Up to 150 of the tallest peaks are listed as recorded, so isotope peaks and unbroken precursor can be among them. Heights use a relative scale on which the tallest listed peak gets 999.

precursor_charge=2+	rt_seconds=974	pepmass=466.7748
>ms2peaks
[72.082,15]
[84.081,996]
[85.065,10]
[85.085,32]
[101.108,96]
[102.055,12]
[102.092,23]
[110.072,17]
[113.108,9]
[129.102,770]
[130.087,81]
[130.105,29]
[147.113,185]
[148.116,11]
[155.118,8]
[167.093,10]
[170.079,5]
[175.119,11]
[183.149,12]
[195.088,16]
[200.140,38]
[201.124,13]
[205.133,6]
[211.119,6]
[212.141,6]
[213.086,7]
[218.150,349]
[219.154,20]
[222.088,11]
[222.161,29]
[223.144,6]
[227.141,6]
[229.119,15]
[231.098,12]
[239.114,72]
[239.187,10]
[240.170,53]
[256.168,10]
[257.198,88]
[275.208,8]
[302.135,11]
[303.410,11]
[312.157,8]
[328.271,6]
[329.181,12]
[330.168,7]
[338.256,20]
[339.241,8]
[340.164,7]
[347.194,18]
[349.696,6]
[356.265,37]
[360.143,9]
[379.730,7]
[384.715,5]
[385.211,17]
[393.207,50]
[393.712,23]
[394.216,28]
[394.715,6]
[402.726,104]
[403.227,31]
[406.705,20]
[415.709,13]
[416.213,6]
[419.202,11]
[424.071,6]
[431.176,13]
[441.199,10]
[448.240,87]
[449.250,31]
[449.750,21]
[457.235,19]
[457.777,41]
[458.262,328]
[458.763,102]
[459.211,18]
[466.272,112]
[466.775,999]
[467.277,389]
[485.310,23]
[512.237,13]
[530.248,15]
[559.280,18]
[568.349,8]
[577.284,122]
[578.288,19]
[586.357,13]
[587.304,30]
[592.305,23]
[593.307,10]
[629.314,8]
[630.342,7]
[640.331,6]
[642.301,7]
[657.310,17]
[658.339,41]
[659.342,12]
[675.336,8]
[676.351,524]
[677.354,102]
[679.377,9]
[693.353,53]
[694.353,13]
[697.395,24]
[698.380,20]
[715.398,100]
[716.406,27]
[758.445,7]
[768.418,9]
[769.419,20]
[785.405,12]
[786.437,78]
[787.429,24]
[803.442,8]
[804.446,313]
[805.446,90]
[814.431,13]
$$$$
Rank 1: KKVETEAK, 99%
Formula: C40H73N11O14
Monoisotopic mass: 931.5338 Da
Precursor mass error: +1.3 ppm
Matched intensity: 87%
Bonds covered: 7 of 7
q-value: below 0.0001
Protein: Structural maintenance of chromosomes protein 1A (SMC1A, Q14683)
Position in protein: 413-420
Taxon: Homo sapiens
Precursor neutral mass: 931.535 Da
Stretches of unproven order: none
Annotated peaks:
y1	147.113
y2	218.150
y3	347.194
y4	448.240
y5	577.284
y6	676.351
y7	804.446
y7++	402.726
b2	257.198
b3	356.265
b4	485.310
b5	586.357
b6	715.398
b7	786.437
y1-H2O	129.102
y1-NH3	130.087
y2-H2O	200.140
y2-NH3	201.124
y3-H2O	329.181
y3-NH3	330.168
y6-H2O	658.339
y7-NH3++	394.216
b2-H2O	239.187
b2-NH3	240.170
b3-H2O	338.256
b3-NH3	339.241
b5-H2O	568.349
b6-H2O	697.395
b7-H2O++	384.715
b7-NH3++	385.211
a1	101.108
a3	328.271
a7	758.445
parent-NH3++	458.262
parent++	466.775
internal ET-H2O	213.086
internal VE	229.119
internal ET	231.098
internal TEA	302.135
internal ETE	360.143
internal ETEA	431.176
internal VETE	459.211
imm(V)	72.082
imm(K-NH3)	84.081
imm(E)	102.055
imm(K-NH3) isotope	85.085
y1-H2O isotope	130.105
y1 isotope	148.116
y2 isotope	219.154
y7-NH3++ isotope	394.715
y7++ isotope	403.227
parent-NH3++ isotope	458.763
parent++ isotope	467.277
y5 isotope	578.288
y6-H2O isotope	659.342
y6 isotope	677.354
b6 isotope	716.406
y7 isotope	805.446

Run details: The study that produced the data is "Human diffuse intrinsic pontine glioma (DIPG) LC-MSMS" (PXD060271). The sample comes from Homo sapiens. The digesting enzyme was trypsin. Note that the data were acquired on Q Exactive HF with HCD fragmentation.